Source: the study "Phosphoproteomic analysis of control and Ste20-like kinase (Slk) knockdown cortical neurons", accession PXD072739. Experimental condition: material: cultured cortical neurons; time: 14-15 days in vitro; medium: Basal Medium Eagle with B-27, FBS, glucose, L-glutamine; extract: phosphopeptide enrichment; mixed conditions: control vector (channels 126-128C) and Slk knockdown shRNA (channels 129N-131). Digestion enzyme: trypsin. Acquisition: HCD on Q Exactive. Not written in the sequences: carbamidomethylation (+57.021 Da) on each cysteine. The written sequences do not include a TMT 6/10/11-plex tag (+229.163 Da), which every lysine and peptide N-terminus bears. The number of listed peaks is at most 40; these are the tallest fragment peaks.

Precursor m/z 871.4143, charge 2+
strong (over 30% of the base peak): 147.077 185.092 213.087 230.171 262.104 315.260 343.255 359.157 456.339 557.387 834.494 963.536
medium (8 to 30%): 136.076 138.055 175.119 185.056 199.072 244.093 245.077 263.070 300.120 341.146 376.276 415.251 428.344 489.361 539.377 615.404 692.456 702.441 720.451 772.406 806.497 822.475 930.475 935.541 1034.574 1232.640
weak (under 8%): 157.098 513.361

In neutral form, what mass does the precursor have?
1740.814 Da, the result of (m/z minus 1.00728) times 2.

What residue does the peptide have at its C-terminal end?
Glutamine, symbol Q.

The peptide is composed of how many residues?
13 amino acid residues.

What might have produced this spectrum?
IITYNEAM[Oxidation]DSPDQ
Probability correct: 0.99

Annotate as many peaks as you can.
cleaved tag 230.171, b1 343.255, y3 359.157, int. PD 213.087, b3 557.387, y2 262.104, y1 147.077, b2 456.339, b6 963.536, b5 834.494, int. SP 185.092, a1 315.260, b4 720.451, b7 1034.574, y2-NH3 245.077, y2-H2O 244.093, immonium Y 136.076, b3-H2O 539.377, a4 692.456, a6 935.541, b9-CH4SO 1232.640, b4-H2O 702.441, y3-H2O 341.146, int. M[Oxidation]D 263.070, a2 428.344, a5 806.497, int. DSP 300.120, int. SP-CO 157.098

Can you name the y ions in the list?
y1, y2 and y3.

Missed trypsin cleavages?
It has none.

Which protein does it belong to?
FMR1-interacting protein NUFIP2 (Nufip2, Q5F2E7), residues 680 to 692.

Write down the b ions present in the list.
b1, b2, b3, b4, b5, b6 and b7.